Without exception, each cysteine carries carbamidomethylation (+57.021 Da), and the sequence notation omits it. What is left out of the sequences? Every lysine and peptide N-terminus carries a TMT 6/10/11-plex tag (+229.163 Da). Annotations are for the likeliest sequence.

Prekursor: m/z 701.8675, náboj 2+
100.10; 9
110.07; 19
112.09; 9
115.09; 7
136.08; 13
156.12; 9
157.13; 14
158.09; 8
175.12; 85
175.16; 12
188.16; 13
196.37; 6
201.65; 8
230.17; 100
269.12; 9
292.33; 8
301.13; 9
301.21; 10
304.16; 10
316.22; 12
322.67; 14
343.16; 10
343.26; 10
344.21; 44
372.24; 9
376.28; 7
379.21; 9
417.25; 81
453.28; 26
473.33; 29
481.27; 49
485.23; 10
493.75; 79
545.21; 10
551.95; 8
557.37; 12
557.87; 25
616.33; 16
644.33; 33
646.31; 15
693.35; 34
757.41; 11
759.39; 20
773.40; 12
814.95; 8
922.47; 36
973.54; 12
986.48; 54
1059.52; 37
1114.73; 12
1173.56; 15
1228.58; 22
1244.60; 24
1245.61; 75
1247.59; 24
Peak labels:
y1 +R: 175.12
y2 +E: 304.16
y3 +I: 417.25
y5 +ND: 646.31
y6 +L: 759.39
y7 +Y: 922.47
y8 +H: 1059.52
b1 +N: 344.21
b2 +H: 481.27
b3 +Y: 644.33
b4++ +L: 379.21
b6 +ND: 986.48
b6++: 493.75
y1-NH3: 158.09
b6-NH3++: 485.23
a1: 316.22
a2: 453.28
a3: 616.33
p-NH3++: 693.35
int(HY): 301.13
int(LND): 343.16
Imm-H: 110.07
Imm-R-NH3: 112.09
Imm-Y: 136.08
intact tag: 230.17
Peptide call: NHYLNDIER
ID confidence: very strong, 99%
Modified residues: only the fixed ones; Elemental formula: C58[13C]4H96N17[15N]O19; Monoisotopic mass: 1401.7204 Da; Mass error: +0.1 ppm; Matched intensity: 65%; Backbone bonds with an ion: 7 of 8; Source protein: long-chain-fatty-acid--CoA ligase (ACSL4, A0A8V0YSN7)

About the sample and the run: The sample under study is from Gallus gallus. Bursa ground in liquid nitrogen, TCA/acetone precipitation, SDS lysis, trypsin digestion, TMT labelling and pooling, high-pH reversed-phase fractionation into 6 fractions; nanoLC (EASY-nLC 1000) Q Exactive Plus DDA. Conditions of this sample: strain: specific-pathogen-free chicken; material: bursa of Fabricius; fraction: 5. The proteins were cleaved with trypsin. Mass spectrometer Q Exactive Plus, fragmentation HCD.